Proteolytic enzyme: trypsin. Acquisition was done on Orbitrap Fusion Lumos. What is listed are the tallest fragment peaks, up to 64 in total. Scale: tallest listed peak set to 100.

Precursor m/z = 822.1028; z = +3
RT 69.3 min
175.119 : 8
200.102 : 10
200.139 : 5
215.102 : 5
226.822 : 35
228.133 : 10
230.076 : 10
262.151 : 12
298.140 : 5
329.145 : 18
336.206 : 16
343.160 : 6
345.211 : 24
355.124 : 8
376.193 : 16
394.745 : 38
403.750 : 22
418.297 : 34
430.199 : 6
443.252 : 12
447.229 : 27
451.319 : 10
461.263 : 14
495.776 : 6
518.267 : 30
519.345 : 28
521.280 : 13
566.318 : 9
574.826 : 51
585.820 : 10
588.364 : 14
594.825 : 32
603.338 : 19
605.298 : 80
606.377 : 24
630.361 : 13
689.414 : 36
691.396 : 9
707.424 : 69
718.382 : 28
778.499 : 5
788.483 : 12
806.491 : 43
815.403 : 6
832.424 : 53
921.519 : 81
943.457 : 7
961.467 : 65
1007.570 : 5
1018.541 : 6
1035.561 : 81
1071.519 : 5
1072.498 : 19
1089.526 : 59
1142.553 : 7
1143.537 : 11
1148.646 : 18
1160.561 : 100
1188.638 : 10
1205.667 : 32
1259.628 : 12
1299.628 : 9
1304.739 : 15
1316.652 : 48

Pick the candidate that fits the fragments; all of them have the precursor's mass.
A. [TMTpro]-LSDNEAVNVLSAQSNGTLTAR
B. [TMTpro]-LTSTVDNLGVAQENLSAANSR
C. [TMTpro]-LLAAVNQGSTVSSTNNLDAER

[TMTpro]-LTSTVDNLGVAQENLSAANSR, listed as B. For the b and y ions, the match counts are 3 for A, 23 for B and 2 for C.

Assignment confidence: 0.99
Peak annotations: 175.12 -> y_1, 200.10 -> int AQ, 200.14 -> int NL-CO, 215.10 -> int VD, 228.13 -> int NL, 230.08 -> int DN, 262.15 -> y_2, 329.15 -> int VDN, 343.16 -> int DNL, 376.19 -> y_3, 418.30 -> b_1, 430.20 -> y_4-NH3, 447.23 -> y_4, 518.27 -> y_5, 519.35 -> b_2, 588.36 -> b_3-H2O, 605.30 -> y_6, 606.38 -> b_3, 689.41 -> b_4-H2O, 707.42 -> b_4, 718.38 -> y_7, 778.50 -> a_5, 788.48 -> b_5-H2O, 806.49 -> b_5, 815.40 -> y_8-NH3, 832.42 -> y_8, 921.52 -> b_6, 943.46 -> y_9-H2O, 961.47 -> y_9, 1007.57 -> a_7, 1018.54 -> b_7-NH3, 1035.56 -> b_7, 1071.52 -> y_10-H2O, 1072.50 -> y_10-NH3, 1089.53 -> y_10, 1142.55 -> y_11-H2O, 1143.54 -> y_11-NH3, 1148.65 -> b_8, 1160.56 -> y_11, 1188.64 -> b_9-NH3, 1205.67 -> b_9, 1259.63 -> y_12, 1299.63 -> y_13-NH3, 1304.74 -> b_10, 1316.65 -> y_13